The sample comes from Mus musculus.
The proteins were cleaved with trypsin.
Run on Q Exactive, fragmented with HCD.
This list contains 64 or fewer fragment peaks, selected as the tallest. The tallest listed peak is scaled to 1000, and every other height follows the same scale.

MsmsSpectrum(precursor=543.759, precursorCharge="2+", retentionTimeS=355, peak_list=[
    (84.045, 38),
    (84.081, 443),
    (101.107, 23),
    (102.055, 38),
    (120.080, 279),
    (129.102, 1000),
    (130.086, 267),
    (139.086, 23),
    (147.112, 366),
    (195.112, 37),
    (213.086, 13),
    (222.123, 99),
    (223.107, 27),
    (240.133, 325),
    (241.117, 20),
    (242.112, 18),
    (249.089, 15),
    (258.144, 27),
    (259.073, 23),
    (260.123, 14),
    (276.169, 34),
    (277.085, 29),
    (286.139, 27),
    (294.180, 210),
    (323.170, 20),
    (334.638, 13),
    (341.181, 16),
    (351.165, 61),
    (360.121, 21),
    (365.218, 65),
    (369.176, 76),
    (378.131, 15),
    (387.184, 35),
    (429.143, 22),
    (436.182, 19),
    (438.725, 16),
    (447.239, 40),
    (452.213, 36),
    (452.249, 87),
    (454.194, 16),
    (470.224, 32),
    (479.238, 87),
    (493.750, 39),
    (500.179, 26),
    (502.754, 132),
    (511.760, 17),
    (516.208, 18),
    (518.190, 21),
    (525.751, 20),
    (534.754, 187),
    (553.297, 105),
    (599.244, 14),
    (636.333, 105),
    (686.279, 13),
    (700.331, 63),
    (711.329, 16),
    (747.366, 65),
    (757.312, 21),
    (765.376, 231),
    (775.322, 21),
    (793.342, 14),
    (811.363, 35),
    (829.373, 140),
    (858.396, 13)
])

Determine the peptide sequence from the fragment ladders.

With a charge of 2+, the precursor at m/z 543.759 amounts to 1085.503 Da as a neutral molecule.

y fragments, read from the C-terminus, starting with one water and one proton (19.018):
y1 147.112: +128.094 = K
y2 294.180: +147.068 = F
y3 365.218: +71.038 = A
y4 452.249: +87.031 = S
y5 553.297: +101.048 = T
y6 700.331: +147.034 = M(+15.99)
y7 829.373: +129.042 = E
From the final y ion to the full peptide (MH+): 257.14 = possibly E + K, or R + T (order not shown)

The b series goes from the N-terminus, and its starting value is a proton (1.007):
b2 258.144: +257.137 = possibly E + K, or R + T (order not shown)
b3 387.184: +129.040 = E
b(n) 793.342: +406.158 = an unassigned stretch
The whole peptide (MH+ - H2O) lies 275.16 above the last b ion, matching possibly F + K (order not shown)

The steps fix <257.137>EM[Oxidation]TSAFK, where a mass stands for residues that they leave open.

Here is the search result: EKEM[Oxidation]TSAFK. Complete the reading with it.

- EK: calculated 257.138, observed 257.137
Peptide mass: 1085.506 Da (calculated).

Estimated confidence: very strong
Ion assignments: 129.102 is y1-H2O; 84.081 is Imm-K-NH3; 147.112 is y1; 240.133 is b2-H2O; 120.080 is Imm-F; 130.086 is y1-NH3; 765.376 is y7-CH4SO; 294.180 is y2; 534.754 is precursor-H2O++; 829.373 is y7; 636.333 is y6-CH4SO; 553.297 is y5; 452.249 is y4; 479.238 is y8++; 369.176 is b3-H2O; 365.218 is y3; 700.331 is y6; 447.239 is y8-CH4SO++; 84.045 is Imm-E-H2O; 102.055 is a1; 387.184 is b3; 811.363 is y7-H2O; 276.169 is y2-H2O; 470.224 is b4-CH4SO; 277.085 is EM[Oxidation] internal; 258.144 is b2; 259.073 is EM[Oxidation]-H2O internal; 101.107 is Imm-K; 775.322 is b7-H2O; 360.121 is EM[Oxidation]T-H2O internal; 241.117 is b2-NH3; 242.112 is TSA-H2O internal; 516.208 is b4-H2O; 511.760 is precursor-CH4SO++; 249.089 is M[Oxidation]T internal; 378.131 is EM[Oxidation]T internal; 260.123 is TSA internal; 793.342 is b7